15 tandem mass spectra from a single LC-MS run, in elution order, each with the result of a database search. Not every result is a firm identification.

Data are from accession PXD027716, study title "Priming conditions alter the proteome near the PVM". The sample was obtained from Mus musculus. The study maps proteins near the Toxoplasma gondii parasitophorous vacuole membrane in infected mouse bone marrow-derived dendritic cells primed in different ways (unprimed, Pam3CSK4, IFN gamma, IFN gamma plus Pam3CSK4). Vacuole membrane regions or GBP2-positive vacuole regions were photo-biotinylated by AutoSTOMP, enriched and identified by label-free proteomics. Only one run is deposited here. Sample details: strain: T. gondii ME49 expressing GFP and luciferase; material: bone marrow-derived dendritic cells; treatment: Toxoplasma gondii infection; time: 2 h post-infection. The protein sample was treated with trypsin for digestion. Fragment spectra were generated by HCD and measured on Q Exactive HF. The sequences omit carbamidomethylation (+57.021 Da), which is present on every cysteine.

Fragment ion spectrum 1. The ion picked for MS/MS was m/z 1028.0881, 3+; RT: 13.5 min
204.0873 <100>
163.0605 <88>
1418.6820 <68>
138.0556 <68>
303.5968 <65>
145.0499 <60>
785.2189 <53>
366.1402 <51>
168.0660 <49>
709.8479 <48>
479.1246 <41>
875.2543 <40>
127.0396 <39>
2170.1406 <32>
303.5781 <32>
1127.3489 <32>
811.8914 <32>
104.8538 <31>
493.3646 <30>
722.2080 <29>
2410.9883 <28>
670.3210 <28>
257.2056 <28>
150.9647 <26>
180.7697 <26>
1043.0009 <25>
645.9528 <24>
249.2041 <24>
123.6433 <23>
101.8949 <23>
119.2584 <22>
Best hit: unassigned

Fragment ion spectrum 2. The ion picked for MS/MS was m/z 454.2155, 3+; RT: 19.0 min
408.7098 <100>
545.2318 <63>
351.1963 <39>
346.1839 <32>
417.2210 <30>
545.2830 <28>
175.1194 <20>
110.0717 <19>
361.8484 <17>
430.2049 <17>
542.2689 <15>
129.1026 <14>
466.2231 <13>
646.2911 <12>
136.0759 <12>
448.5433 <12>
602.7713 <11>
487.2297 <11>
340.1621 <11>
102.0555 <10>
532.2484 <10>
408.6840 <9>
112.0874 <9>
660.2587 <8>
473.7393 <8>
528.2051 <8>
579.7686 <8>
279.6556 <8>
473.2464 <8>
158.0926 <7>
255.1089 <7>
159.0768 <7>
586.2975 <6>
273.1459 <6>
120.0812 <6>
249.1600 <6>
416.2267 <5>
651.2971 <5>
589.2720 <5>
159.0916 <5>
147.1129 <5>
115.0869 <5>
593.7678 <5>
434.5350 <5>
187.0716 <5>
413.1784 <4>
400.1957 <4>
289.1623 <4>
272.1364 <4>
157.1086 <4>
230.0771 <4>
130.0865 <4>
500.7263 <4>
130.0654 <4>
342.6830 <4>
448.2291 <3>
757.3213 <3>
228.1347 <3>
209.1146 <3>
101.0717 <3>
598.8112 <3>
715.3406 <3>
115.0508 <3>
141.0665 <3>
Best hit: RGTDDDRPSWR
How sure: 98%
Not ruled out: none found
Modifications: none; Formula: C55H85N21O20; From protein: Eukaryotic translation initiation factor 3 subunit A (Eif3a, P23116); Protein positions: 980-990
Peak assignments: 408.71 [y6++] | 545.23 [b5] | 351.20 [y5++] | 545.28 [y4] | 175.12 [y1] | 430.20 [b4] | 466.22 [y7++] | 448.54 [parent-NH3+++] | 602.77 [y10++] | 408.68 [b7++] | 112.09 [imm(R-NH3)] | 660.26 [b6] | 528.21 [b5-NH3] | 158.09 [b3++] | 159.08 [internal GT] | 273.15 [y4++] | 159.09 [imm(W)] | 593.77 [b10++] | 413.18 [b4-NH3] | 400.20 [y6-NH3++] | 272.14 [internal DR] | 157.11 [y1-H2O] | 500.73 [b9++] | 342.68 [y5-NH3++] | 448.23 [y3] | 141.07 [internal GT-H2O]

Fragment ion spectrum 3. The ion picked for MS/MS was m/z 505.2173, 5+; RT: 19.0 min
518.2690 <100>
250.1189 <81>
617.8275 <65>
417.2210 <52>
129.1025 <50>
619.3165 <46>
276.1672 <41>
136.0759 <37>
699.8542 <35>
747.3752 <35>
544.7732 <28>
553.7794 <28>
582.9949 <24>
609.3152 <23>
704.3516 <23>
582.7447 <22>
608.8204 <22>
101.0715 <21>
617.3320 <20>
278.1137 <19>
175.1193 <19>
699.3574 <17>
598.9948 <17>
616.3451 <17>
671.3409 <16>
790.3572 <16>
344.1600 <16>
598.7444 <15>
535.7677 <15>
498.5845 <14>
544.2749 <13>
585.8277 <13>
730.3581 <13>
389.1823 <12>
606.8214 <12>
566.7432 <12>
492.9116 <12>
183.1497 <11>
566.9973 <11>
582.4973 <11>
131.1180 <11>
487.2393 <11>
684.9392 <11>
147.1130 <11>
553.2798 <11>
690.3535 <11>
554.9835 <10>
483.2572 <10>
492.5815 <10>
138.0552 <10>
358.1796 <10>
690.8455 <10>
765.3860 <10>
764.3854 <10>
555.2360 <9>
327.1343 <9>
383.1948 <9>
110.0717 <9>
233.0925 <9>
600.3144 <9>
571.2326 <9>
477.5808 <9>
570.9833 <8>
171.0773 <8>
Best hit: unidentified
Seems to contain ions of: NYKPIM(+15.99)QTTGNAR/3 at m/z 503.92, with 175.12 [y1] | 278.11 [b2] | 417.22 [y4] | 518.27 [y5] | 616.35 [b5] | 619.32 [y6] | 747.38 [y7]

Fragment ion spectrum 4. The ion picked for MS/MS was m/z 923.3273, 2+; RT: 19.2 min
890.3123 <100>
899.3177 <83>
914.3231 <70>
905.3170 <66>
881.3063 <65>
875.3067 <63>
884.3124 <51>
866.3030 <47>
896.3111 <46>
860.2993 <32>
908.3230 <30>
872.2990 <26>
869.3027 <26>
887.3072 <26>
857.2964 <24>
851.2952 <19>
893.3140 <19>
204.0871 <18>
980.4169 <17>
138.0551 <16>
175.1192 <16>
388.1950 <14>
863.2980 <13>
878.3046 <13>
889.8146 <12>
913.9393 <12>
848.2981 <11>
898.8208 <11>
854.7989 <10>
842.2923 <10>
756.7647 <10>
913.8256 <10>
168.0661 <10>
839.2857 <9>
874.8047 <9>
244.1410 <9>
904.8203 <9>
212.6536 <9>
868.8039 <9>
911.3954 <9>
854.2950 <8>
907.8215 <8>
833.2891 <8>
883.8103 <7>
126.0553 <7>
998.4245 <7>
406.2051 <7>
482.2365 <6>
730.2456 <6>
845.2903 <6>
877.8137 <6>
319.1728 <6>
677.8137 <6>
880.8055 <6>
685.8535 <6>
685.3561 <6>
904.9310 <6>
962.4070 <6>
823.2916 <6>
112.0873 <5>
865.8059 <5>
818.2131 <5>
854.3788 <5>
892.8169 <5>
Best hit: no reliable match

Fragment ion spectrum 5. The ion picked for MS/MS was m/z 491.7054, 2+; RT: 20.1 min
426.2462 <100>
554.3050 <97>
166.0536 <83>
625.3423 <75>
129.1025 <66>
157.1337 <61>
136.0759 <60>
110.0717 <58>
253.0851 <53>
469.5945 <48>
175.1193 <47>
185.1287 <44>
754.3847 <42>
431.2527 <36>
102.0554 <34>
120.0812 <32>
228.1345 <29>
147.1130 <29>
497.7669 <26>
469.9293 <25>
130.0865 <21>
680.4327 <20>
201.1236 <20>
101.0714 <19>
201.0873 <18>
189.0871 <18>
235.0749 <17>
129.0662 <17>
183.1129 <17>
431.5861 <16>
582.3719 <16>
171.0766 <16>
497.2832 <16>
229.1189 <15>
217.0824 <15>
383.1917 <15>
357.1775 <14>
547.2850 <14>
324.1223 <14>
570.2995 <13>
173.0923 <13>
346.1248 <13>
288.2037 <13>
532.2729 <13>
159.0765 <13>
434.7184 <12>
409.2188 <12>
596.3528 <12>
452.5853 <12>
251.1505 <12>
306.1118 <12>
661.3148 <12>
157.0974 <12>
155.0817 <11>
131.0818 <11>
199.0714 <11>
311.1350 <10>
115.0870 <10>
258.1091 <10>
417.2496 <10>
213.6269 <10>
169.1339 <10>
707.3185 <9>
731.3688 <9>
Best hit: LAESEEASM(+15.99)
How sure: 60%
Not ruled out: none found
Peak assignments: 166.05 [y1] | 157.13 [a2] | 253.09 [y2] | 185.13 [b2] | 102.06 [imm(E)] | 189.09 [y2-CH4SO] | 235.07 [y2-H2O] | 383.19 [b4-H2O] | 324.12 [y3] | 306.11 [y3-H2O]

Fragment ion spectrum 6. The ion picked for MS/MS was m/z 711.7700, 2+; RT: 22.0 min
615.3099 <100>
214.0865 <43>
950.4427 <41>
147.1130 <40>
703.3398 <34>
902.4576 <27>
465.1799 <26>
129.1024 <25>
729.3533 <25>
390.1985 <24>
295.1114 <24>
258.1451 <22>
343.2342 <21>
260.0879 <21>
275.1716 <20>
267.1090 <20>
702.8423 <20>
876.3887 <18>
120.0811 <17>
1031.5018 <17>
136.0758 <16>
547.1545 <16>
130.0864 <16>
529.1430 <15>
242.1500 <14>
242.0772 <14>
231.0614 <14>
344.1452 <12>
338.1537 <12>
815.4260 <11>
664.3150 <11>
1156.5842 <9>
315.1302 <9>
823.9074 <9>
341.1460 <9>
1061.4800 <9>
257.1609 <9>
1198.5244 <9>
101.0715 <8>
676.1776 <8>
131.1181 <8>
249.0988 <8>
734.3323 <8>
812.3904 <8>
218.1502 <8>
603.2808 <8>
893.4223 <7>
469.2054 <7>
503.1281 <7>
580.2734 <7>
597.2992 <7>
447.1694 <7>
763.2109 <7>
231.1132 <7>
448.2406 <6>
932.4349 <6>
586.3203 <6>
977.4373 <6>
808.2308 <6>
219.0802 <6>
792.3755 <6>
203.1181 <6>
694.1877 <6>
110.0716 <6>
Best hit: no confident match

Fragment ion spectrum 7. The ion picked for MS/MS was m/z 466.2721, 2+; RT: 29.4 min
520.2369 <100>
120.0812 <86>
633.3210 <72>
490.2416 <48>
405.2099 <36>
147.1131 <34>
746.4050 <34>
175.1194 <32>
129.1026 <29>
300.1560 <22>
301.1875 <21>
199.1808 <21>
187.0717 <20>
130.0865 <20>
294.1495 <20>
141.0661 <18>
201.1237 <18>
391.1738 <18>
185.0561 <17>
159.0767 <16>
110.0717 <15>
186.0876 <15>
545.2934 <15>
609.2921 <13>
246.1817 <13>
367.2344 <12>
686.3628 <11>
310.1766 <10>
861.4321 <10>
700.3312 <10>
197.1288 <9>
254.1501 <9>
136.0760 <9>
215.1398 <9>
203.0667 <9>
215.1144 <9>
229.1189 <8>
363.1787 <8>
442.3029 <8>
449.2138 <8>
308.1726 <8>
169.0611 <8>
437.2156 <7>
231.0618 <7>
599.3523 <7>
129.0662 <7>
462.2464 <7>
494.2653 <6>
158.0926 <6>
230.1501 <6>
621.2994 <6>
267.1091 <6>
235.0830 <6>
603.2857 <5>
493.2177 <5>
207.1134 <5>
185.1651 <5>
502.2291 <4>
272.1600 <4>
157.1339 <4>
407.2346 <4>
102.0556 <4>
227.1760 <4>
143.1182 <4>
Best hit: unidentified
Seems to contain ions of: ADLIDTER/2 at m/z 466.74, with 175.12 [y1] | 187.07 [b2] | 300.16 [b3] | 405.21 [y3] | 520.24 [y4] | 633.32 [y5] | 746.41 [y6] | 861.43 [y7]

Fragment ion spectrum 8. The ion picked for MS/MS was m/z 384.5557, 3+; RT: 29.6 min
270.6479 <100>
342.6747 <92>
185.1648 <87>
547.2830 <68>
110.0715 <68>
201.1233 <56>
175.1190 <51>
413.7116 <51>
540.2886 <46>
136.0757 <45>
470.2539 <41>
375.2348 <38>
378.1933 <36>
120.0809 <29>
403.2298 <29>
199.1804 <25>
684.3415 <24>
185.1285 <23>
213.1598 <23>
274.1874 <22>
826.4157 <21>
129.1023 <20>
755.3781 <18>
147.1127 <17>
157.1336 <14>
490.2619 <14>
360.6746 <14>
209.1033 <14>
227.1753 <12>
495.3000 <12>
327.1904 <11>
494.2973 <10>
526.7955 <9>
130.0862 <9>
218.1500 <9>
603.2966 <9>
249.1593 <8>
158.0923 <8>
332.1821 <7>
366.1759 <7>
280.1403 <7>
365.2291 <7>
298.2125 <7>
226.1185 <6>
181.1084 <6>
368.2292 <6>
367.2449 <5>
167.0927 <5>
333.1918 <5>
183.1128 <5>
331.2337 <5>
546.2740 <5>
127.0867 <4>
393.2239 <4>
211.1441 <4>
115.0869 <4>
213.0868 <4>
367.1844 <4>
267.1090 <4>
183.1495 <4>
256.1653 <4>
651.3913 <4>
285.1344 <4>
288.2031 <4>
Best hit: no peptide assigned

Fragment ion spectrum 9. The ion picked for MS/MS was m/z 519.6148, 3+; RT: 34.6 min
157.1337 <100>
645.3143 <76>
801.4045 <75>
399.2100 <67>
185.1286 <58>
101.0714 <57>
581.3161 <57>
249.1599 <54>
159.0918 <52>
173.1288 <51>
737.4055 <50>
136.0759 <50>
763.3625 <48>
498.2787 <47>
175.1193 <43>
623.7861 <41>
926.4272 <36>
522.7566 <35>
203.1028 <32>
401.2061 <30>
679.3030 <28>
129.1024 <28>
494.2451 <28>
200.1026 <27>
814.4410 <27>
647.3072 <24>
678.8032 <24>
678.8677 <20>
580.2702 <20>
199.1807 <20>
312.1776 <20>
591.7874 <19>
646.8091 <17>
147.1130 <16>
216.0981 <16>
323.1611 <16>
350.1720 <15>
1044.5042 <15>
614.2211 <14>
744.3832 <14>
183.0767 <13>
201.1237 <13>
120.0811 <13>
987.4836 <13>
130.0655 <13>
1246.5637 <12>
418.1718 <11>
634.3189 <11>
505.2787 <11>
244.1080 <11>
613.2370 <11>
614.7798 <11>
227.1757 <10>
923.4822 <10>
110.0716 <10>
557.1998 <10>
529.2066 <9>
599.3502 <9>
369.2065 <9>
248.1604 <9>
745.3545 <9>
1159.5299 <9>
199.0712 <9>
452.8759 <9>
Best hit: none found

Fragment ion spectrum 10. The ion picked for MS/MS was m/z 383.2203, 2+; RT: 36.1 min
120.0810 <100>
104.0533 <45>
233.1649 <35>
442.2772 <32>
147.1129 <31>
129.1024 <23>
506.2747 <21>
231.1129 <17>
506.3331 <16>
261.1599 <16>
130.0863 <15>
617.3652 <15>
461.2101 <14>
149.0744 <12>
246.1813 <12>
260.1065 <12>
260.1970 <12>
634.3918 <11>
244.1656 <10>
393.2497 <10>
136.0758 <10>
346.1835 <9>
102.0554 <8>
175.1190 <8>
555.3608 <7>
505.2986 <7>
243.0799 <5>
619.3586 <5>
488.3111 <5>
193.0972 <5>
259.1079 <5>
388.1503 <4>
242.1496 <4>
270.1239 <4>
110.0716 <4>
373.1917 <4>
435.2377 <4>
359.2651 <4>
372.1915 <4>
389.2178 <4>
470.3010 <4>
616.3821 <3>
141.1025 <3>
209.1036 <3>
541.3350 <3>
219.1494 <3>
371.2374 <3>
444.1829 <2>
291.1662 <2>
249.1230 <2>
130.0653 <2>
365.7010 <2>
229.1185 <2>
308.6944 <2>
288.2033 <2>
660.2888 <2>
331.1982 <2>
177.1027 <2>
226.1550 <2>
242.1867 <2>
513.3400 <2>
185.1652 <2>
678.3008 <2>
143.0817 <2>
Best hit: none found

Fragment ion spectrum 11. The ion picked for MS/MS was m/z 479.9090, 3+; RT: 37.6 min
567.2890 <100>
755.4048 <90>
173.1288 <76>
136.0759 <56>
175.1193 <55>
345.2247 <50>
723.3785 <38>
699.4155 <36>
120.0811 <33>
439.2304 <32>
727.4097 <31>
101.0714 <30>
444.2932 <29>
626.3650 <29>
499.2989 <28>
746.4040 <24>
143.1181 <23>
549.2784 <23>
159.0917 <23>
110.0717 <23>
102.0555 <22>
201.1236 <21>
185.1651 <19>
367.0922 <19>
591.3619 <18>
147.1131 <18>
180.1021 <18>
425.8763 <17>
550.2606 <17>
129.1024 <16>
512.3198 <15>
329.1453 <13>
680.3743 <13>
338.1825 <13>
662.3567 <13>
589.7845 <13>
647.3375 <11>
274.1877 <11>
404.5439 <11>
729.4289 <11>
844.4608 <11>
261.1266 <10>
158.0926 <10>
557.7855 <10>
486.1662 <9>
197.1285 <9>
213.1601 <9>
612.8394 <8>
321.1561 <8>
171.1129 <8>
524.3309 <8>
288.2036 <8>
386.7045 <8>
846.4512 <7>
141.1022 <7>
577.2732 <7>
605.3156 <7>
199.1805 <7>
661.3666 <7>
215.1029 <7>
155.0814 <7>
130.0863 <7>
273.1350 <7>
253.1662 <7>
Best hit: unassigned

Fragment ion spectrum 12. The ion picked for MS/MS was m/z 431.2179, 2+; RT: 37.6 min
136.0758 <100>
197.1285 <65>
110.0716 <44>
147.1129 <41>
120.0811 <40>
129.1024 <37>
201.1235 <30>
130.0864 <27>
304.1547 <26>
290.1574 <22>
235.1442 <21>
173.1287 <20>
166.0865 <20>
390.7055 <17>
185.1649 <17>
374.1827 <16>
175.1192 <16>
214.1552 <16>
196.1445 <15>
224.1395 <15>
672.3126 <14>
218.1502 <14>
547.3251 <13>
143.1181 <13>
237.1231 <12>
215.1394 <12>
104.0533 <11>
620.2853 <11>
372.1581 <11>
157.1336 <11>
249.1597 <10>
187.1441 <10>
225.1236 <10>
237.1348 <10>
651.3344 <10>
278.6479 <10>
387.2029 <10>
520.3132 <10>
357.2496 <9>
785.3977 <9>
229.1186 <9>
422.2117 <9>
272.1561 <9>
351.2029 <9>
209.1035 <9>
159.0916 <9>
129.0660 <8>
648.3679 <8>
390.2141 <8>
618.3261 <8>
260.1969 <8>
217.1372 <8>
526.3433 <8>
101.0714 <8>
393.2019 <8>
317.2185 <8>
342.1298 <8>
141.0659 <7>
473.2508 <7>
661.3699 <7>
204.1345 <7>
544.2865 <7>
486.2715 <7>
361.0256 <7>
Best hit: unknown

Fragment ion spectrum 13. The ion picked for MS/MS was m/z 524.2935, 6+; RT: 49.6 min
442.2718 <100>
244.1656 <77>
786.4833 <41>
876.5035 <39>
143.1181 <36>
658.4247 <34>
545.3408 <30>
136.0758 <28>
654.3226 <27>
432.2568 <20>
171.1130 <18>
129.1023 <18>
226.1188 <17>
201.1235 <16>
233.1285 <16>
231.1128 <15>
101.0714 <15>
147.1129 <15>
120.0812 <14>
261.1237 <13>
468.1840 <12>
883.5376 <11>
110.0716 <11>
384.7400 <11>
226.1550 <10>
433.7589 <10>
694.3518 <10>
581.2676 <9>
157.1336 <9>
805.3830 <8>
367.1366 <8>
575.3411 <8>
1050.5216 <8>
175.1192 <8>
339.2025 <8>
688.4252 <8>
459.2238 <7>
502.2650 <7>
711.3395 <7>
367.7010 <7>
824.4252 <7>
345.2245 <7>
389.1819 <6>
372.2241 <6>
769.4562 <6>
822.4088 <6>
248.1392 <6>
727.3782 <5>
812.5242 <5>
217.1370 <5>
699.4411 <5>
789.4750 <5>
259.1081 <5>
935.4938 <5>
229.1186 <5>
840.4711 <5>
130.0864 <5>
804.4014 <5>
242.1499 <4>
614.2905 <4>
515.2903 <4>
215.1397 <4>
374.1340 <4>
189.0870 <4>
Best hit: no confident match
Seems to contain ions of: YPQLLSGIR/2 at m/z 523.80, with 175.12 [y1] | 261.12 [b2] | 345.22 [y3] | 389.18 [b3] | 432.26 [y4] | 502.27 [b4] | 545.34 [y5] | 658.42 [y6] | 786.48 [y7] | 883.54 [y8]

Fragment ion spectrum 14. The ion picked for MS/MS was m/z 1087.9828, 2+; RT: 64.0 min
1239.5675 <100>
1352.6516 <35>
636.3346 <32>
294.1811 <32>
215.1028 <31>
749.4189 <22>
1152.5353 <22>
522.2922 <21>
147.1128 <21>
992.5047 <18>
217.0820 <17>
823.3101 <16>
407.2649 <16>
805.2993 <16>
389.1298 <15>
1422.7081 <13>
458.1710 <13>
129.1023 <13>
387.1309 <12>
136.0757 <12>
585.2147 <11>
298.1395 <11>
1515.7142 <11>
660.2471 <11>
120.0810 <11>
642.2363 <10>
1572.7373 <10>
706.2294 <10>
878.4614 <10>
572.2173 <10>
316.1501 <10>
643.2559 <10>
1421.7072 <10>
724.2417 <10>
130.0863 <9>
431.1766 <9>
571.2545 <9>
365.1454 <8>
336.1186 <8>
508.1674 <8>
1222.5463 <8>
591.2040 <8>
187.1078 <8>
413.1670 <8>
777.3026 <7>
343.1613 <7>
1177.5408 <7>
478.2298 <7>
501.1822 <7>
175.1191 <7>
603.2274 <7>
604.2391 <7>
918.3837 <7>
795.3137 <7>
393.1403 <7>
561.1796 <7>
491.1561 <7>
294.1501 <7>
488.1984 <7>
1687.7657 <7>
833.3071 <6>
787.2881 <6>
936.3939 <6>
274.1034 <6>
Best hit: unidentified

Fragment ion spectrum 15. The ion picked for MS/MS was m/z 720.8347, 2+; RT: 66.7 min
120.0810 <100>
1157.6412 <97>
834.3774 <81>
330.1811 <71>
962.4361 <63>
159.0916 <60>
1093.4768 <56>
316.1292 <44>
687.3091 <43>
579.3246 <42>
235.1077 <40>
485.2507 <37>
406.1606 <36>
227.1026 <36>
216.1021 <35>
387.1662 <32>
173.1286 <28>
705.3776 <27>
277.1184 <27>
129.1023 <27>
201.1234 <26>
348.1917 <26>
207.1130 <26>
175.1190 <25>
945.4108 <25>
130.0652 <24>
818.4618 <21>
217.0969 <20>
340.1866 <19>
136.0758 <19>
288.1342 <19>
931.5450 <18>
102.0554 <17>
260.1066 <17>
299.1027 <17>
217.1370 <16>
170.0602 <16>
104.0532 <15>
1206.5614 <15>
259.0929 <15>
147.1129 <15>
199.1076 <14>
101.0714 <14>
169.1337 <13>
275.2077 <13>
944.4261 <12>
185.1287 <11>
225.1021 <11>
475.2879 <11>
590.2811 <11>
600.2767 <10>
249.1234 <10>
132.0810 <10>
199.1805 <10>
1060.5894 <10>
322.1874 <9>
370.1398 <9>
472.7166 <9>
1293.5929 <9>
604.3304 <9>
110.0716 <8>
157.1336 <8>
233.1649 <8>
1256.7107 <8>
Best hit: FSLMQFSDYFR
How sure: 99%
Not ruled out: none found
Modifications: none; Formula: C68H93N15O18S; From protein: Integrin alpha-X (Itgax, Q9QXH4); Protein positions: 189-199
Peak assignments: 120.08 [imm(F)] | 834.38 [y6] | 330.18 [b3-H2O] | 962.44 [y7] | 1093.48 [y8] | 687.31 [y5] | 235.11 [b2] | 485.25 [y3] | 173.13 [internal SL-CO] | 201.12 [internal SL] | 348.19 [b3] | 207.11 [a2] | 175.12 [y1] | 945.41 [y7-NH3] | 217.10 [b2-H2O] | 136.08 [imm(Y)] | 260.11 [internal MQ] | 104.05 [imm(M)] | 1206.56 [y9] | 101.07 [imm(Q)] | 944.43 [y7-H2O] | 600.28 [y4] | 322.19 [y2] | 472.72 [y7-H2O++] | 1293.59 [y10]